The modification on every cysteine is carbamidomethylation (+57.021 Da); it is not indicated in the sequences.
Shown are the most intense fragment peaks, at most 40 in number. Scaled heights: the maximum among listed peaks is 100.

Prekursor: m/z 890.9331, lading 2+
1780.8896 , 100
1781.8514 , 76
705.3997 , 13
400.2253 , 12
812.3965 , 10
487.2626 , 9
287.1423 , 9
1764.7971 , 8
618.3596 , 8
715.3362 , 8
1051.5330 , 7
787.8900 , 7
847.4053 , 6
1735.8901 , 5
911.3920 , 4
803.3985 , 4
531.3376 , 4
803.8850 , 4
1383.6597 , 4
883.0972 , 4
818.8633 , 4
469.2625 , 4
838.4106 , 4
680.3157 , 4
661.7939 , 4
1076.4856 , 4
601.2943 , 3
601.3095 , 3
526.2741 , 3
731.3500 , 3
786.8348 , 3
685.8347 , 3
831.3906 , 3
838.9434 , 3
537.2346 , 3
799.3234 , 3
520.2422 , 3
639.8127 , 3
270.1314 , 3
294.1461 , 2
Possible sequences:
1) ASQISGGETNMSSSGVIR (probable)
Modified residues: none; Chemical formula: C70H121N23O29S; Calculated monoisotopic mass: 1779.8421 Da; Intensity explained: 22%; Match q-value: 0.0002; Observed mass: 1779.852 Da
What each peak is: {"b3": 287.1423, "b4": 400.2253, "b5": 487.2626, "y10^2+": 526.2741, "y5": 531.3376, "b7": 601.2943, "y6": 618.3596, "y7": 705.3997, "y16-17^2+": 803.3985, "b9": 831.3906, "y10": 1051.5330, "b11": 1076.4856}

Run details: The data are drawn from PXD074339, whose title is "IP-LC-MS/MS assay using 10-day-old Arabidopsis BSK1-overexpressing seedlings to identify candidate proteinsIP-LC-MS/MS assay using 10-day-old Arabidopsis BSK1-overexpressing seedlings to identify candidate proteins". This sample is of Arabidopsis thaliana origin. Sample conditions: material: seedlings; time: 10 days; extract: anti-GFP immunoprecipitation. The proteins had been digested by trypsin. Which instrument and fragmentation? timsTOF Pro and CID.